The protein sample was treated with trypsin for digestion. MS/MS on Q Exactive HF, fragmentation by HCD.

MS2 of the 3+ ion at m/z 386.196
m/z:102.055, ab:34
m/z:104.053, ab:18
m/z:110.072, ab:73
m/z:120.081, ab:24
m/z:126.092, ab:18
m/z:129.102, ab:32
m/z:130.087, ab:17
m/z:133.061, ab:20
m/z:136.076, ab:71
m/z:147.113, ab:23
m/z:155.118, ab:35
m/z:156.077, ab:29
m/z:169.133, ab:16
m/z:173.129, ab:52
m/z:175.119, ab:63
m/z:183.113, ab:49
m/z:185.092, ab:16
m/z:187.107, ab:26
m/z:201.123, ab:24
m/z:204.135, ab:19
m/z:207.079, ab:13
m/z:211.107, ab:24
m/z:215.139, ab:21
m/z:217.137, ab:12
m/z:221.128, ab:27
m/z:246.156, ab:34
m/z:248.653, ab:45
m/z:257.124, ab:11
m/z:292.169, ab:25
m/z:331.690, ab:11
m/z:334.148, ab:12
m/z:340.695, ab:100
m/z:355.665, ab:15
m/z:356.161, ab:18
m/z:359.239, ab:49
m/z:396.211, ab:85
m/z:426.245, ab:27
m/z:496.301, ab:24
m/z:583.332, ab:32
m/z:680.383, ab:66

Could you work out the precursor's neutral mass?
Subtract 1.00728 from the m/z and multiply the result by 3: 1155.566 Da.

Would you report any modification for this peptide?
Yes, oxidation on M1.

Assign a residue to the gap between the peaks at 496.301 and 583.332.
Taking the difference yields 87.031, in agreement with serine (S), residue mass 87.032.

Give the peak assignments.
175.119 y1 +R; 246.156 y2 +A; 359.239 y3 +L; 496.301 y4 +H; 248.653 y4++; 583.332 y5 +S; 292.169 y5++; 680.383 y6 +P; 340.695 y6++; 331.690 y6-H2O++; 396.211 y7-H2O++; 207.079 a2; 173.129 int SL-CO; 183.113 int SL-H2O; 185.092 int PS; 201.123 int SL; 102.055 imm E; 104.053 imm M; 110.072 imm H

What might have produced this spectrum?
M(ox)SLEPSHLAR - near certain, 99%